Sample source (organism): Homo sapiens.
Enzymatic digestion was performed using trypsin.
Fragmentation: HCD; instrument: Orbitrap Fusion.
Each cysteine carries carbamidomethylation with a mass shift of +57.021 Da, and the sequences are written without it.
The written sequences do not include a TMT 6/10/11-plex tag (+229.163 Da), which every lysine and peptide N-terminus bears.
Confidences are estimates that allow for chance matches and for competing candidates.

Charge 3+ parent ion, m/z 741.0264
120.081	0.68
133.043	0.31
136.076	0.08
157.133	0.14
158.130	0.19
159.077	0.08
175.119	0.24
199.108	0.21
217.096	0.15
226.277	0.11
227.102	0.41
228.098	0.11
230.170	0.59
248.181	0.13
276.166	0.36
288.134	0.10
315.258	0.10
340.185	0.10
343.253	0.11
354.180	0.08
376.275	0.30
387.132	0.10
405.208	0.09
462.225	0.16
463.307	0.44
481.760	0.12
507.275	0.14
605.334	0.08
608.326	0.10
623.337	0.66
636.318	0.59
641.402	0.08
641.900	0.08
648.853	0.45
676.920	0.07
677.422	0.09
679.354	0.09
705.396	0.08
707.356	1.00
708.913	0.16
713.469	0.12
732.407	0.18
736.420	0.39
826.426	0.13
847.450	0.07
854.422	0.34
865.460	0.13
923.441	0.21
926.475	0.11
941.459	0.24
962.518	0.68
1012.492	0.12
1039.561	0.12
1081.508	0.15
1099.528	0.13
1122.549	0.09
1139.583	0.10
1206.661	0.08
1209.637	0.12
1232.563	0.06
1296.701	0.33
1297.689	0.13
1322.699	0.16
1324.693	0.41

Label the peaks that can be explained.
376.275 y1 +K, 463.307 y2 +S, 623.337 y3 +C, 736.420 y4 +L, 865.460 y5 +E, 962.518 y6 +P, 481.760 y6^2+, 1122.549 y7 +C, 507.275 b3 +GGY, 636.318 b4 +E, 707.356 b5 +A, 854.422 b6 +F, 941.459 b7 +S, 1012.492 b8 +A, 1099.528 b9 +S, 847.450 y5-H2O, 923.441 b7-H2O, 1081.508 b9-H2O, 608.326 a4, 826.426 a6, 159.077 SA internal, 199.108 PE-CO internal, 227.102 PE internal, 340.185 PEL internal, 387.132 CPE internal, 120.081 imm F, 133.043 imm C(cam), 136.076 imm Y, 230.170 cleaved tag

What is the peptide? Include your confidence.
GGYEAFSASCPELCSK
ID confidence: 0.99

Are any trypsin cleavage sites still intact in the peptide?
None present.

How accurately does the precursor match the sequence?
Referenced to the computed m/z of 741.0272, the error is -1.0 ppm.

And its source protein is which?
Dual specificity protein phosphatase 1 (DUSP1, P28562), residues 123 to 138.